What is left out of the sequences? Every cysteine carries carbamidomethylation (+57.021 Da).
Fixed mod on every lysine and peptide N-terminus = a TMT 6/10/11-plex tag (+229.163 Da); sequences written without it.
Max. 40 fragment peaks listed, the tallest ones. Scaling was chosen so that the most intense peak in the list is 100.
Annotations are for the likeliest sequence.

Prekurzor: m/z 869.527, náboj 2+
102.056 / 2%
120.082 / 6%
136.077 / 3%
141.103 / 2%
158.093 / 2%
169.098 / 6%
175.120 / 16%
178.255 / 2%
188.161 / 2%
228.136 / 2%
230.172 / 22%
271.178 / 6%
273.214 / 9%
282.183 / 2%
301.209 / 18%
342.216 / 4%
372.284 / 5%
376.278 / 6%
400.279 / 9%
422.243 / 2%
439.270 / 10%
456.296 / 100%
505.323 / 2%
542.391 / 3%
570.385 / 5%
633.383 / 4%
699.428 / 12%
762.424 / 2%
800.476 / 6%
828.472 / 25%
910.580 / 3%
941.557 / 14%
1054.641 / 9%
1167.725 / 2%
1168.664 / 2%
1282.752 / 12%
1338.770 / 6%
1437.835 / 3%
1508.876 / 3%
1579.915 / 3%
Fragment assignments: 102.056 Imm-E; 141.103 internal-PA-CO; 158.093 y1-NH3; 169.098 internal-PA; 175.120 y1; 230.172 whole tag; 271.178 y2-NH3; 273.214 a1; 282.183 internal-PAL; 301.209 b1; 342.216 y3-NH3; 372.284 a2; 400.279 b2; 439.270 y4-NH3; 456.296 y4; 542.391 a4; 570.385 b4; 699.428 b5; 800.476 a6; 828.472 b6; 910.580 y8; 941.557 b7; 1054.641 b8; 1167.725 b9; 1168.664 y10; 1282.752 b10; 1338.770 y12; 1437.835 y13
First choice: AVGIEEILLDPALR (near certain)
Modifications: only the fixed ones; Chemical formula: C76[13C]4H137N18[15N]O23; Explained intensity: 90%; Cleavages seen: 10 of 13; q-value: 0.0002; Protein's organism: Desulfitobacterium hafniense; Measured neutral mass: 1737.039 Da; Order taken from the database: G3-I4, P11-L13

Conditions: Species of origin: Desulfitobacterium hafniense DCB-2. Recorded for this sample: strain: DCB-2; material: cells; extract: OFF-Gel peptide fraction; fraction: 01. Enzyme used for proteolysis: trypsin. The fragmentation method was HCD, and the measurements were made on Orbitrap Fusion Lumos.